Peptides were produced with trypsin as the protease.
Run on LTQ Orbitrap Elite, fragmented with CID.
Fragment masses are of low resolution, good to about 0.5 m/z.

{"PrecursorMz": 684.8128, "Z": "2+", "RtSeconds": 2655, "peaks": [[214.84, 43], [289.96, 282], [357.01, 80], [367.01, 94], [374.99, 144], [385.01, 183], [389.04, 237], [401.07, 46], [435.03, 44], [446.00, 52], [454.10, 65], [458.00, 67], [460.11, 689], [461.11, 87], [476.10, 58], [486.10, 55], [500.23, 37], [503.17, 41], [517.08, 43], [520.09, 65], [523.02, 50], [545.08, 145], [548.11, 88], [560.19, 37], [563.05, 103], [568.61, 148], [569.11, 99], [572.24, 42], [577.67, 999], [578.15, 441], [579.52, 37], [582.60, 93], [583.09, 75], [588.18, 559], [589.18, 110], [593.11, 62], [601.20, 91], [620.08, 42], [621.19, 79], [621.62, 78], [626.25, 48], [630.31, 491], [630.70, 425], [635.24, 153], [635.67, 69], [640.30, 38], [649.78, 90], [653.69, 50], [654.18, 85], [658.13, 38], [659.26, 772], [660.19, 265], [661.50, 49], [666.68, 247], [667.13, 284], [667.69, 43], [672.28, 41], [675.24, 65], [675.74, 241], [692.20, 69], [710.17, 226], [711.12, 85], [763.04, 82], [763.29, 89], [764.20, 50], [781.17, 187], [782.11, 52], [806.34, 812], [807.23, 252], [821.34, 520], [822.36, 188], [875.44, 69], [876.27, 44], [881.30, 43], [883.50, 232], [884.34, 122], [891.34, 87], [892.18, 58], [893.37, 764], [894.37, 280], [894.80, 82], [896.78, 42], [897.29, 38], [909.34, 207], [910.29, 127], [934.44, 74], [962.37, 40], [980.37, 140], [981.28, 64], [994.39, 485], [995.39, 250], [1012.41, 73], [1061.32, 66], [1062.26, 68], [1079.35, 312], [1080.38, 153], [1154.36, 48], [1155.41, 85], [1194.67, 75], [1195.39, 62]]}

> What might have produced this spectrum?
VDC[+57.0215]TSFAQAVDR (almost certain)

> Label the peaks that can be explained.
289.96: y2, 357.01: b3-H2O, 374.99: b3, 389.04: y3, 458.00: b4-H2O, 460.11: y4, 461.11: y4 iso1, 476.10: b4, 545.08: b5-H2O, 563.05: b5, 577.67: y10++, 588.18: y5, 589.18: y5 iso1, 635.24: y11++, 659.26: y6, 660.19: y6 iso1, 675.74: prec-H2O++, 692.20: b6-H2O, 710.17: b6, 711.12: b6 iso1, 763.29: b7-H2O, 764.20: b7-H2O iso1, 781.17: b7, 782.11: b7 iso1, 806.34: y7, 807.23: y7 iso1, 881.30: a8, 891.34: b8-H2O, 893.37: y8, 894.37: y8 iso1, 909.34: b8, 910.29: b8 iso1, 962.37: b9-H2O, 980.37: b9, 981.28: b9 iso1, 994.39: y9, 995.39: y9 iso1, 1061.32: b10-H2O, 1062.26: b10-NH3, 1079.35: b10, 1080.38: b10 iso1, 1154.36: y10

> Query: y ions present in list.
y2, y3, y4, y5, y6, y7, y8, y9, y10 and y11.

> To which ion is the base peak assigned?
The peak at m/z 577.67 is the ion y10++, which here means the last 10 residues (CTSFAQAVDR), charge 2+.

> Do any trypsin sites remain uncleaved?
The peptide contains none.